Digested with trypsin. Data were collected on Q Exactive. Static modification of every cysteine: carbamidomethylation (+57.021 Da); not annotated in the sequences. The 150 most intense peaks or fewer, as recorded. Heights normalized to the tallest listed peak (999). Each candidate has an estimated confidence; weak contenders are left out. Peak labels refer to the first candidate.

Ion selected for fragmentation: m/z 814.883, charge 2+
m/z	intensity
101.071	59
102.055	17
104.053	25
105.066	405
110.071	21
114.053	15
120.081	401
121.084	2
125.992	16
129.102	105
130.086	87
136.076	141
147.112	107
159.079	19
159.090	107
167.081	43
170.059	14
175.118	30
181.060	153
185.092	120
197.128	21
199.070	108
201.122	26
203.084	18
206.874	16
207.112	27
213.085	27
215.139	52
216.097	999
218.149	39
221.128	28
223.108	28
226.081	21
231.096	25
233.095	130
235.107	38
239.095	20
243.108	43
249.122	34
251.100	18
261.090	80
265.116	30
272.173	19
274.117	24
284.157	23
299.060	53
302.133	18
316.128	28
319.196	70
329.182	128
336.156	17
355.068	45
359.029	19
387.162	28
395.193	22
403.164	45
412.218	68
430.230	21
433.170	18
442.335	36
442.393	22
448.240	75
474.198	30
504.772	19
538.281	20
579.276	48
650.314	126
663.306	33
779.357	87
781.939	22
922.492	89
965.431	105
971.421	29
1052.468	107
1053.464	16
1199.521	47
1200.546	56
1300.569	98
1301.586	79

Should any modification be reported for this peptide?
No, there is none to report.

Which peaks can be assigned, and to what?
101.071: imm. Q; 102.055: imm. E; 104.053: imm. M; 120.081: imm. F; 121.084: imm. F M+1; 129.102: y1-H2O; 130.086: y1-NH3; 147.112: y1; 159.090: imm. W; 197.128: int(LT-H2O); 199.070: b2-NH3; 201.122: y2-NH3; 203.084: int(AM); 207.112: int(FS-CO); 213.085: int(ET-H2O); 215.139: int(LT); 216.097: b2; 218.149: y2; 221.128: int(TF-CO); 231.096: int(ET); 233.095: int(ME-CO); 235.107: int(FS); 249.122: int(TF); 261.090: int(ME); 274.117: int(SW); 302.133: int(ETA); 316.128: int(WE); 319.196: y3; 329.182: b3; 336.156: int(TFS); 387.162: int(WEA); 412.218: b4-H2O; 430.230: b4; 433.170: int(AMET); 448.240: y4; 474.198: int(SWEA); 579.276: y5; 650.314: y6; 779.357: y7; 965.431: y8; 1052.468: y9; 1053.464: y9 M+1; 1199.521: y10; 1300.569: y11

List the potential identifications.
SQLTFSWEAMETAK [secure]

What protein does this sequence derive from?
Cysteine--tRNA ligase (cysS, A0A0B7GS82, Treponema phagedenis), residues 314 to 327; the same sequence is also encoded elsewhere (other genes: 2).

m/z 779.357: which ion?
The annotation at m/z 779.357 is y7, which stands for the last 7 residues (EAMETAK), charge 1+.

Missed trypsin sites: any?
No, none.

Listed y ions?
y1, y2, y3, y4, y5, y6, y7, y8, y9, y10 and y11.